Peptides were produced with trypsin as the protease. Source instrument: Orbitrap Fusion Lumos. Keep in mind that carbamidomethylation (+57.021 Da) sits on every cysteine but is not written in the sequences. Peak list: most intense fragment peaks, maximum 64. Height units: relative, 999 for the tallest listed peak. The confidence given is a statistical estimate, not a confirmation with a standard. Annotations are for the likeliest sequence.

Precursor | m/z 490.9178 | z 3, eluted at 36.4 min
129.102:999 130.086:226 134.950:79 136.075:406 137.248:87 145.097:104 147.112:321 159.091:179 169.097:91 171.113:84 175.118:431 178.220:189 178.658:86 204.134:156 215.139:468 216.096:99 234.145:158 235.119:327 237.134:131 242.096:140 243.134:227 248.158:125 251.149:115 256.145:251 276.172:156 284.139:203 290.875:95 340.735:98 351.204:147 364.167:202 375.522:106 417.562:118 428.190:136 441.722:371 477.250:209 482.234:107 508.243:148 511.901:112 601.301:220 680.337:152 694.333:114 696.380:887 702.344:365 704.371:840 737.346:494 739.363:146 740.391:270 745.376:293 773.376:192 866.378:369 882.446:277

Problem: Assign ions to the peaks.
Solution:
m/z 129.102: y1-H2O
m/z 130.086: y1-NH3
m/z 136.075: Y immonium
m/z 147.112: y1
m/z 204.134: y2
m/z 351.204: y3
m/z 601.301: y5
m/z 702.344: y6
m/z 773.376: y7

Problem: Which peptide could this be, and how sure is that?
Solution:
  KHLTSMATSYFGK (99%)